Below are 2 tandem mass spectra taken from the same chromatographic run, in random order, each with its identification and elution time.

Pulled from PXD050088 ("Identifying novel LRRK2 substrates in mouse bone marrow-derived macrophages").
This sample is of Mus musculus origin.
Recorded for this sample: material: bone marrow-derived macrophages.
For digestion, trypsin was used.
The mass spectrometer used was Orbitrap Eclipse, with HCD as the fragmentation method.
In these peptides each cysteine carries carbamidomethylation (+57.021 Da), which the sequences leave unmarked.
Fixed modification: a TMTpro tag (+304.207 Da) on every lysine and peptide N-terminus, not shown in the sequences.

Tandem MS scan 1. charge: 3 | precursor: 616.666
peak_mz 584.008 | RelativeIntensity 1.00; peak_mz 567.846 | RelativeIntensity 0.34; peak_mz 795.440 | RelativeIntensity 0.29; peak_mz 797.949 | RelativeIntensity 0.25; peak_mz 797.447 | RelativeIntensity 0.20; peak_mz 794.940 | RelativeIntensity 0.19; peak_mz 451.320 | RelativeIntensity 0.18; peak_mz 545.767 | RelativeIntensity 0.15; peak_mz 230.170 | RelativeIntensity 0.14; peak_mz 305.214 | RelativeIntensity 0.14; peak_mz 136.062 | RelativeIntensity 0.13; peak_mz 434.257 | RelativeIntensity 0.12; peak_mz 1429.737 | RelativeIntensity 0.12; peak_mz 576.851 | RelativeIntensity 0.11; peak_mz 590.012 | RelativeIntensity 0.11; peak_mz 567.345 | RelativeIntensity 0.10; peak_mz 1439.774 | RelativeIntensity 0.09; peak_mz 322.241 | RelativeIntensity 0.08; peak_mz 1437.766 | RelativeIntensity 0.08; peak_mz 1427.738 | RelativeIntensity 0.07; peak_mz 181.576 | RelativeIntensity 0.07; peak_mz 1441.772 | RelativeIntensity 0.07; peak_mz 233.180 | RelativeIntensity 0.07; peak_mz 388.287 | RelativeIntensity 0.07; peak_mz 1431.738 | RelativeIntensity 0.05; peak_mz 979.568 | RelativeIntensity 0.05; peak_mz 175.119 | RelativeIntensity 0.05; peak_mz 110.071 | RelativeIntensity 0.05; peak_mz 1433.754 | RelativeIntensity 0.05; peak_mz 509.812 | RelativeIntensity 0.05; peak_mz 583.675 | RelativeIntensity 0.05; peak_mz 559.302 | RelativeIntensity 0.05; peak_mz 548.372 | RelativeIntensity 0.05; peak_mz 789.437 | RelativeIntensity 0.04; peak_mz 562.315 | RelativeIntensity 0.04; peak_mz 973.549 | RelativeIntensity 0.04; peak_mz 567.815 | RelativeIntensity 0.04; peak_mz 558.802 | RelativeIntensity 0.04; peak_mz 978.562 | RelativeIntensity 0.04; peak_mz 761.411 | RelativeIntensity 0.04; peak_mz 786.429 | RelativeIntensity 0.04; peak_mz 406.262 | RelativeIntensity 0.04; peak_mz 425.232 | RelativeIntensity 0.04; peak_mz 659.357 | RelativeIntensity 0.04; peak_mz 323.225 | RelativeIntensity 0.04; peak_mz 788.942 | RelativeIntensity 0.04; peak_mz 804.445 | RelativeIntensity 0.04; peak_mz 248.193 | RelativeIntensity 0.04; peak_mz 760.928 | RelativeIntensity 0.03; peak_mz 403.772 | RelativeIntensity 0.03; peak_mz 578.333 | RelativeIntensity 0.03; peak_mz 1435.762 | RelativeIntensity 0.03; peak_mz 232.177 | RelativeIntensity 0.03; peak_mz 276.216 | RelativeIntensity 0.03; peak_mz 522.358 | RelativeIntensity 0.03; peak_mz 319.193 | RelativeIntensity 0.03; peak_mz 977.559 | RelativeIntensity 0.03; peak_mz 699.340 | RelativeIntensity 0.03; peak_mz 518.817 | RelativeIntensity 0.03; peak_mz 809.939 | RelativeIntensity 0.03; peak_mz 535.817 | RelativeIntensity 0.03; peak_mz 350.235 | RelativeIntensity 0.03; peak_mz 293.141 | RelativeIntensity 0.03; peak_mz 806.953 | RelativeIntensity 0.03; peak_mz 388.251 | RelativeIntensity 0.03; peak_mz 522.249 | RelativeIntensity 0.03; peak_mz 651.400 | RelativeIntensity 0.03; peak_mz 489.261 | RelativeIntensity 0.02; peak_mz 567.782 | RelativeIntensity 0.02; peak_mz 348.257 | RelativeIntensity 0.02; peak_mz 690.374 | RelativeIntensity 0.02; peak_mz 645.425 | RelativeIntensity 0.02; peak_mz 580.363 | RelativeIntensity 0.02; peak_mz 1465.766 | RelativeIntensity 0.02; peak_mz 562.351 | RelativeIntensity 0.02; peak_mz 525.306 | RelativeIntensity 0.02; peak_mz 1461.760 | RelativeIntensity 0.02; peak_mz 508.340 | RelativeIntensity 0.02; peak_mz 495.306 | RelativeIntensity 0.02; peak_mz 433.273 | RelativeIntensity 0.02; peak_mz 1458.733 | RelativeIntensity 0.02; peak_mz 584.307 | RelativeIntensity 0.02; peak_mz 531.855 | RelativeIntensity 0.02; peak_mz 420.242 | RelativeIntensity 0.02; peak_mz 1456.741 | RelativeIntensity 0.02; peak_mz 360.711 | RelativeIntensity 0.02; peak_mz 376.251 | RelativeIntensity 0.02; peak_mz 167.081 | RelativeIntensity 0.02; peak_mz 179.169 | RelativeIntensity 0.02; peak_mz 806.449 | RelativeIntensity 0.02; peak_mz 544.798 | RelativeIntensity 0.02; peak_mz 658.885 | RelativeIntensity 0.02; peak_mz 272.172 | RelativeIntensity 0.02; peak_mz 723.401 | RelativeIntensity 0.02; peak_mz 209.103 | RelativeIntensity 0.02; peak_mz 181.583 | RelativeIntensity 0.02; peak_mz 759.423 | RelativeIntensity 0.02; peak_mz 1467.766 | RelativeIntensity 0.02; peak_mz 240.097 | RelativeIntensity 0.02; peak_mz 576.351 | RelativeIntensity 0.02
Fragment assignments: intact tag 305.214; a1+ 406.262; b1+ 434.257; y1+ 451.320; y6-H3PO4++ 495.306; y2+ 522.358; b2+ 562.315; parent-H3PO4+++ 584.008; y3+ 651.400; y9-H3PO4++ 658.885; b3+ 690.374; b9++ 699.340; b4+ 761.411
ID: EQQALS(+79.97)REAK
Match confidence: firm
RT (min): 38.2

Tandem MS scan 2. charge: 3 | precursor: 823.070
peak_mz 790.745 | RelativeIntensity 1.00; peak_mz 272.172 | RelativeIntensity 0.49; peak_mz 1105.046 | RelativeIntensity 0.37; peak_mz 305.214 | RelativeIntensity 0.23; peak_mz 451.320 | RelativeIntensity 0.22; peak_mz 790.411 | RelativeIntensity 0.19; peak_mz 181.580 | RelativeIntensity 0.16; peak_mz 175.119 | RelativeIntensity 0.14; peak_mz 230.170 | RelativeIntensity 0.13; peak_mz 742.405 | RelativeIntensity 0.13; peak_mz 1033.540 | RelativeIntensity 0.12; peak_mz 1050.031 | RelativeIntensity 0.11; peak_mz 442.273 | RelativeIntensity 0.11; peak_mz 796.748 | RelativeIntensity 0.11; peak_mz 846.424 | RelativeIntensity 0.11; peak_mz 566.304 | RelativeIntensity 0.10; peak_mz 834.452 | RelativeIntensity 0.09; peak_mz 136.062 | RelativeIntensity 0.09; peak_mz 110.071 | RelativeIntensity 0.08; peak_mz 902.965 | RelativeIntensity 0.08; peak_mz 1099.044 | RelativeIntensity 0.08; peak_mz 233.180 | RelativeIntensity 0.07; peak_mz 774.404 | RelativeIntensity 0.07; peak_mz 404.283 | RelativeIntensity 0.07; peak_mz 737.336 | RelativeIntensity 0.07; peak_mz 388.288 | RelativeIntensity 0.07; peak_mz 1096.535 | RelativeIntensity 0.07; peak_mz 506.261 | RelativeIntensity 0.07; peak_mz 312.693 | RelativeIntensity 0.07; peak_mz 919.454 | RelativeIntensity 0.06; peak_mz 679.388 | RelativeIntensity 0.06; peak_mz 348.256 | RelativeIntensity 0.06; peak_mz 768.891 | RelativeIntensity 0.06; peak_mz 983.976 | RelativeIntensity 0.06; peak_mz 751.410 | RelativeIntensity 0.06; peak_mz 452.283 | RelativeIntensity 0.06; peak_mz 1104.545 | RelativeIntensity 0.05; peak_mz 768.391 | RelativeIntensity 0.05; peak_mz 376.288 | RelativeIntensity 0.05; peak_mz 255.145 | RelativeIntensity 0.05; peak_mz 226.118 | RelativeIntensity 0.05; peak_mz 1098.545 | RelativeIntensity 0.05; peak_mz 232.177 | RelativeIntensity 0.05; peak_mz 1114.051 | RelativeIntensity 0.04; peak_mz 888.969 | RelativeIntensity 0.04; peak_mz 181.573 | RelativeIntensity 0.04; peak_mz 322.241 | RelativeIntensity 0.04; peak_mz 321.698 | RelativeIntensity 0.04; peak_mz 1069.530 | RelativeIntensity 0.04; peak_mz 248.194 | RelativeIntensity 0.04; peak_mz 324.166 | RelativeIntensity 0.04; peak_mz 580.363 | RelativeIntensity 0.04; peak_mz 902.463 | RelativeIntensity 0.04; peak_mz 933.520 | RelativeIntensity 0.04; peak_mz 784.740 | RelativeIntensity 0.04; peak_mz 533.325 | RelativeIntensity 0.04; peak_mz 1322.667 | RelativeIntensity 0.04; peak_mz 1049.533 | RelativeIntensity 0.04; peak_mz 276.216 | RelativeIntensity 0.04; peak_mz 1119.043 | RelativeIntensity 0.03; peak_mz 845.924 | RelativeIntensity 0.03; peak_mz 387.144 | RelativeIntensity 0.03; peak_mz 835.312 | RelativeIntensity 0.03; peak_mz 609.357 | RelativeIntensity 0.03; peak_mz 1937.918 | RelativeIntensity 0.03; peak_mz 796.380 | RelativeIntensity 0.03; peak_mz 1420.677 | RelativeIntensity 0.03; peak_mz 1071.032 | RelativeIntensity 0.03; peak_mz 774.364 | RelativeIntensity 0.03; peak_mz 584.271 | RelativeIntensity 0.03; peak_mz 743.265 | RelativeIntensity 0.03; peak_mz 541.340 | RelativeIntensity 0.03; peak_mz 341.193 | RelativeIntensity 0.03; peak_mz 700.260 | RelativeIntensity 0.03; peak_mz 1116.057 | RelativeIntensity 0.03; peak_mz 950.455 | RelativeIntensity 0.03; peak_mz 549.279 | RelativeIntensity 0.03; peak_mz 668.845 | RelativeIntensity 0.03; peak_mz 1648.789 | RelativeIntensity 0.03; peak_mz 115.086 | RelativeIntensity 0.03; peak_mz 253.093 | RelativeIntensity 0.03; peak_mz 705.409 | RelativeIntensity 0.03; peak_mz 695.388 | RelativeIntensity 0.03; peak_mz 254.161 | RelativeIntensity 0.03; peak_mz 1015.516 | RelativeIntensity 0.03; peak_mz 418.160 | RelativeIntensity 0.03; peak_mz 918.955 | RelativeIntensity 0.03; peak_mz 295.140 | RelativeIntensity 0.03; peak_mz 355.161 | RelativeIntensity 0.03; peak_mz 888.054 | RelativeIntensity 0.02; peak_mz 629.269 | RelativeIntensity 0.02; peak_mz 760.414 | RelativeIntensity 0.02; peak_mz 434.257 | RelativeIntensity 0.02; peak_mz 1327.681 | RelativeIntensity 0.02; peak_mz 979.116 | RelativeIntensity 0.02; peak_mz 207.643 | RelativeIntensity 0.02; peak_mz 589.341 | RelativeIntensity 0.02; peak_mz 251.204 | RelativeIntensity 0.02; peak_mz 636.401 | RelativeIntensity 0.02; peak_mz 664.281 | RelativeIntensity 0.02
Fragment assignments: y1+ 175.119; y2-H2O+ 254.161; y2-NH3+ 255.145; y2+ 272.172; intact tag 305.214; y3-H3PO4+ 341.193; int(PQE) 355.161; a1+ 376.288; b1+ 404.283; b2+ 533.325; y5-H3PO4+ 566.304; y5+ 664.281; b9++ 668.845; y6-H3PO4+ 679.388; b4+ 705.409; y13-H3PO4++ 768.391; y13-H3PO4++ isotope 768.891; parent-H3PO4+++ 790.411; b5+ 834.452; b12++ 845.924; b13++ 902.463; b13++ isotope 902.965; y16-H3PO4++ 918.955; b6+ 933.520; y9-H3PO4+ 1033.540; b16-H3PO4++ 1049.533
ID: VETAEVCSRPQELPQS(+79.97)PR
Match confidence: firm
RT (min): 60.8